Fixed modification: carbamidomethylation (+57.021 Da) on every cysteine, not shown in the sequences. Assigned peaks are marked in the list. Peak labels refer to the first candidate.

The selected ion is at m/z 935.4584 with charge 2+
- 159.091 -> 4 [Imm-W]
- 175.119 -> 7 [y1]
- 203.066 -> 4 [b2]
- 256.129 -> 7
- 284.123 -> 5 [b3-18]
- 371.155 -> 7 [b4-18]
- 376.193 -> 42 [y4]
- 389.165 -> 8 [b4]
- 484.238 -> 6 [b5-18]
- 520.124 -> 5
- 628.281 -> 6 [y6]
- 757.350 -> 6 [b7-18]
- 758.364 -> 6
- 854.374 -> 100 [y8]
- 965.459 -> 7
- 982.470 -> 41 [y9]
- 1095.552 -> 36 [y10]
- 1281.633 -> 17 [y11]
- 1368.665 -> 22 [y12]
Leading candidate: DSVSLSWLKPEHDGGSR, probability 99%
Mods: none; Theoretical neutral mass: 1868.9017 Da; Share of listed intensity explained: 92%; Cleavages seen: 10 of 16; Protein match: Titin (Ttn, A2ASS6); Protein positions: 28178-28194; Order taken from the database: D1-S2, V3-S4, P10-E11, H12-D13, G14-S16

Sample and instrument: The sample was obtained from Mus musculus. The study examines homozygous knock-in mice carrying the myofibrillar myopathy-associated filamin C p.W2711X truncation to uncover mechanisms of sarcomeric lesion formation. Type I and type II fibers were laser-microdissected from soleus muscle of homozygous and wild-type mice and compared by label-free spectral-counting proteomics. The sample: material: soleus muscle fiber sarcoplasm, laser-microdissected; extract: tryptic digest. For digestion, trypsin was used. MS used: Q Exactive.